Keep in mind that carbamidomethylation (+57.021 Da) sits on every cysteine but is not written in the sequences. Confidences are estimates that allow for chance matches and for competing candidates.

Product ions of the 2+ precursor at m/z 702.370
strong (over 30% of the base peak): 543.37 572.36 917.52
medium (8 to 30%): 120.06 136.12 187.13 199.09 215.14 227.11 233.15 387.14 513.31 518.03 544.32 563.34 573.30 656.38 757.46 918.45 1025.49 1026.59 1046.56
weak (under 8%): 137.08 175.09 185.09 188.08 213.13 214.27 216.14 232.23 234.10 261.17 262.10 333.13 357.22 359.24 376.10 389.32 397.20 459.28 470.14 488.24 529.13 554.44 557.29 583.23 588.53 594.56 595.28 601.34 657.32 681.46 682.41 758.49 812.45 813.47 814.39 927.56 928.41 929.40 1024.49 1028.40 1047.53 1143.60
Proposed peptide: FIPECTLPLTGR
How sure: 99%
Molecular formula: C63H102N16O18S; Matched intensity: 54%; Bonds covered: 9 of 11; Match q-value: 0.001; Neutral mass: 1402.725 Da
Identified fragments: 572.36 = y10^2; 543.37 = y5; 917.52 = y8; 233.15 = a2; 757.46 = y7; 215.14 = y2-17; 656.38 = y6; 1046.56 = y9; 918.45 = y8 iso1; 544.32 = y5 iso1; 563.34 = y10-18^2; 261.17 = b2; 1143.60 = y10; 758.49 = y7 iso1; 333.13 = y3; 1047.53 = y9 iso1; 175.09 = y1; 657.32 = y6 iso1; 232.23 = y2

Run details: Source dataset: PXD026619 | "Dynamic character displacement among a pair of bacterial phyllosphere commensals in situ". Species in the dataset: Rhizobium sp. Leaf68 and Sphingomonas sp. Leaf257. The sample was digested using trypsin. MS instrument: Orbitrap Fusion | fragmentation: HCD. Fragment masses are of low resolution, good to about 0.5 m/z.